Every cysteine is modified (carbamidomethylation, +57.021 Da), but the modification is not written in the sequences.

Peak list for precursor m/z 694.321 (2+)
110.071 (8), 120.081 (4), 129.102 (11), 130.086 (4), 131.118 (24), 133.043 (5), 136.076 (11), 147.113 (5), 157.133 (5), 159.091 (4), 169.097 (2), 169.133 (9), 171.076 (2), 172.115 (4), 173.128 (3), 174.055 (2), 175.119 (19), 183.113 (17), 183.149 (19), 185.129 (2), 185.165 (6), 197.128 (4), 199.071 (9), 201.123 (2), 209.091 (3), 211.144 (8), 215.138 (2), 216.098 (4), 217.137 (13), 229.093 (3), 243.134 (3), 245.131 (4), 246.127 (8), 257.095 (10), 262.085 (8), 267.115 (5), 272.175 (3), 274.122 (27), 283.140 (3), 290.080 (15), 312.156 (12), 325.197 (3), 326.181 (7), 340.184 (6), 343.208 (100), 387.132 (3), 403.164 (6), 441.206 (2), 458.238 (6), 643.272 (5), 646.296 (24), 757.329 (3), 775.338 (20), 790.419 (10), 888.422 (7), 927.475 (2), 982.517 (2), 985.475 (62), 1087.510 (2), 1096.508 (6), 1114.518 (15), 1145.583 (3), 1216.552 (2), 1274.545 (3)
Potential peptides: {"ICEPIEGMDPAR": "very strong"}
Mods: only the fixed ones
Theoretical neutral mass: 1386.6272 Da
Share of listed intensity explained: 65%
Cleavages seen: 9 of 11
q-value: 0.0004
Peak annotations:
110.071 8 ?
120.081 4 ?
129.102 11 ?
130.086 4 ?
131.118 24 ?
133.043 5 imm. C(cam)
136.076 11 ?
147.113 5 ?
157.133 5 ?
159.091 4 ?
169.097 2 internal PA
169.133 9 ?
171.076 2 ?
172.115 4 ?
173.128 3 ?
174.055 2 ?
175.119 19 y1
183.113 17 ?
183.149 19 internal PI-CO
185.129 2 ?
185.165 6 ?
197.128 4 ?
199.071 9 ?
201.123 2 ?
209.091 3 ?
211.144 8 internal PI
215.138 2 internal IE-CO
216.098 4 ?
217.137 13 ?
229.093 3 ?
243.134 3 internal IE
245.131 4 ?
246.127 8 a2
257.095 10 ?
262.085 8 internal CE-CO
267.115 5 ?
272.175 3 ?
274.122 27 b2
283.140 3 ?
290.080 15 internal CE
312.156 12 ?
325.197 3 y3-H2O
326.181 7 y3-NH3
340.184 6 internal EPI
343.208 100 y3
387.132 3 internal CEP
403.164 6 b3
441.206 2 y4-NH3
458.238 6 y4
643.272 5 internal PIEGMD
646.296 24 y6
757.329 3 y7-H2O
775.338 20 y7
790.419 10 ?
888.422 7 y8
927.475 2 ?
982.517 2 ?
985.475 62 y9
1087.510 2 ?
1096.508 6 y10-H2O
1114.518 15 y10
1145.583 3 ?
1216.552 2 ?
1274.545 3 y11

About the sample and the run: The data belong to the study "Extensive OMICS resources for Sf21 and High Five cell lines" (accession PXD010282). Organisms in this study: Spodoptera frugiperda and Trichoplusia ni. Sample details: strain: Sf21; material: cells; extract: tryptic peptides, high pH reversed-phase prefractionated; method: MaxQuant Andromeda peak list, HCD FTMS. The sample was digested using trypsin. Peaks come from MaxQuant's processed lists, in which most multiply charged fragments are given as 1+.